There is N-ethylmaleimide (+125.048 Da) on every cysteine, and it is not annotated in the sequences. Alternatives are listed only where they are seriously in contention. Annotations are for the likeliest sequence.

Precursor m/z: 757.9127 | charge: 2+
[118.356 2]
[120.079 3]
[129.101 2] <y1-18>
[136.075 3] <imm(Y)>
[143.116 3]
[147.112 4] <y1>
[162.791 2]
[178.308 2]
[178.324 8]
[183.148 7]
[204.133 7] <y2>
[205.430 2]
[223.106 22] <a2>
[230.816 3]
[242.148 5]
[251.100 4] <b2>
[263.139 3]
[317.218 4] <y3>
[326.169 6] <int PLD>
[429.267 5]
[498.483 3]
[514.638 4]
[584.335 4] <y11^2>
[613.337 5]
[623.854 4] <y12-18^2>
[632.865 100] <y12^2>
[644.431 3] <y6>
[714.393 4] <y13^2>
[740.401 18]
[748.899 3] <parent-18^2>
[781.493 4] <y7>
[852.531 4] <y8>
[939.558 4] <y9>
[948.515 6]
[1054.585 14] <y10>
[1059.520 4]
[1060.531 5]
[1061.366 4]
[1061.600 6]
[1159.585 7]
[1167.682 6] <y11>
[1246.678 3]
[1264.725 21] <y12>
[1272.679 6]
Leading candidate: SYPLDSAHTLLLGK, 99%
Modifications: none; Chemical formula: C69H111N17O21; Theoretical neutral mass: 1513.8140 Da; Share of listed intensity explained: 66%; Observed mass: 1513.811 Da; Termini: one end was not made by the enzyme

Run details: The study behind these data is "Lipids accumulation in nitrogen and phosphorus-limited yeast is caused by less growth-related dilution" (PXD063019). Species in the dataset: Yarrowia lipolytica and Rhodotorula toruloides. Conditions of this sample: strain: IFO0880; material: cells; method: label-free data-dependent acquisition, Orbitrap Fusion Lumos. Enzyme used for proteolysis: trypsin. Fragmentation was done with HCD.